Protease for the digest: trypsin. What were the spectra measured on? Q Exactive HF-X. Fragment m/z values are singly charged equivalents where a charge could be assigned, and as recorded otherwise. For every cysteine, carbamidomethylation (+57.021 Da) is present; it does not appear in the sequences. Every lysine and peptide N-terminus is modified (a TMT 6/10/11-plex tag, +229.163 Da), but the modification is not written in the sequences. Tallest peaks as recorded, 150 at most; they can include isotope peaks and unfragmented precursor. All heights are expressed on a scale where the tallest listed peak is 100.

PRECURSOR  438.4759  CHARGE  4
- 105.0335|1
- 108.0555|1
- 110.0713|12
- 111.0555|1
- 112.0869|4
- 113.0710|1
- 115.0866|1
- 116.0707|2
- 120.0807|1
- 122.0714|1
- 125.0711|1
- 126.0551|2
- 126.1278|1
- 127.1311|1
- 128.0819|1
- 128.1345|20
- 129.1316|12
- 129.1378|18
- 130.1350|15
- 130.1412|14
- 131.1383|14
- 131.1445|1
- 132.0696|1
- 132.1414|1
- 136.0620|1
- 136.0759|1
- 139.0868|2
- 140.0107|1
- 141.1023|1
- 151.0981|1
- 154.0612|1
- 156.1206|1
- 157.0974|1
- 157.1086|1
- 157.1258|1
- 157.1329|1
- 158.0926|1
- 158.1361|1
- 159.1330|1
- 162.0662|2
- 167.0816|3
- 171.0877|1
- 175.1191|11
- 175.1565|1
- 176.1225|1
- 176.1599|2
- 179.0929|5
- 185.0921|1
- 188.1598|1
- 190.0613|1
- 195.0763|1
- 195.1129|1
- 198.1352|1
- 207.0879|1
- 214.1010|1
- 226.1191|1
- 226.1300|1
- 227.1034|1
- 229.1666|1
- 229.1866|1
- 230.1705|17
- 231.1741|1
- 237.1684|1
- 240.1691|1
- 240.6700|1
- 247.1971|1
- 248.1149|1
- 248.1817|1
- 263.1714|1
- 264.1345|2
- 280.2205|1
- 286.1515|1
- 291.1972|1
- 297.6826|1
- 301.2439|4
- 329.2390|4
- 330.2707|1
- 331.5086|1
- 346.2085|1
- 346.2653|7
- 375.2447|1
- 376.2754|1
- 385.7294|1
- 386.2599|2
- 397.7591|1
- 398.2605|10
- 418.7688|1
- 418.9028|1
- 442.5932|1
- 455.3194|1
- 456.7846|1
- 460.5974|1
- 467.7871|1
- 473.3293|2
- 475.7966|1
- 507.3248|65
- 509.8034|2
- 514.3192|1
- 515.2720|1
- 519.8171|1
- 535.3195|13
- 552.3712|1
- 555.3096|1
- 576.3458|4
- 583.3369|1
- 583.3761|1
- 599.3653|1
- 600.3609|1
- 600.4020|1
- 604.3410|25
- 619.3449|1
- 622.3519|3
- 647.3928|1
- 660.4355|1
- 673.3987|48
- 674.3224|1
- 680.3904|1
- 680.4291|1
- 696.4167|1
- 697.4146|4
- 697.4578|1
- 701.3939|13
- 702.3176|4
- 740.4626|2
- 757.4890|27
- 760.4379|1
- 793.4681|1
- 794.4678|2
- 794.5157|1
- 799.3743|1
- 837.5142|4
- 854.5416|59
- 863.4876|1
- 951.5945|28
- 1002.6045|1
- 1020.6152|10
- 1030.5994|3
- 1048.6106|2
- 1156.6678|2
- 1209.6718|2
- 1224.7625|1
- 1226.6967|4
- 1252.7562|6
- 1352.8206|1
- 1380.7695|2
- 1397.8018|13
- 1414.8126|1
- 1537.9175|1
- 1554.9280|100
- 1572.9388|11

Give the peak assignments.
immonium H 110.0713, immonium R-NH3 112.0869, tag reporter 126.1278, tag reporter 127.1311, tag reporter 128.1345, tag reporter 129.1316, tag reporter 129.1378, tag reporter 130.1350, tag reporter 130.1412, tag reporter 131.1383, tag reporter 131.1445, tag reporter isotope 132.1414, y1-H2O 157.1086, y1-NH3 158.0926, y1 175.1191, y1 isotope 176.1225, cleaved tag 230.1705, cleaved tag isotope 231.1741, y2-NH3 286.1515, a1 301.2439, b1 329.2390, b2-H3PO4 398.2605, y6-NH3^2+ 467.7871, b3-H3PO4 535.3195, internal-PPK 552.3712, internal-PKQ 583.3761, y3 660.4355, internal-PPKQ 680.4291, b4-H3PO4 702.3176, y4-NH3 740.4626, y4 757.4890, b5-H3PO4 799.3743, y5-NH3 837.5142, y5 854.5416, y6 951.5945, y7-H3PO4 1020.6152

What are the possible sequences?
{"VS[Phospho]HS[Phospho]PPPKQR": "99%"}

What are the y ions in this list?
y1, y3, y4, y5 and y6.

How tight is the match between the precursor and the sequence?
Error in ppm: +0.6 (calculated m/z 438.4756).

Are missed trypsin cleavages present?
Count: 1. Location: after K8.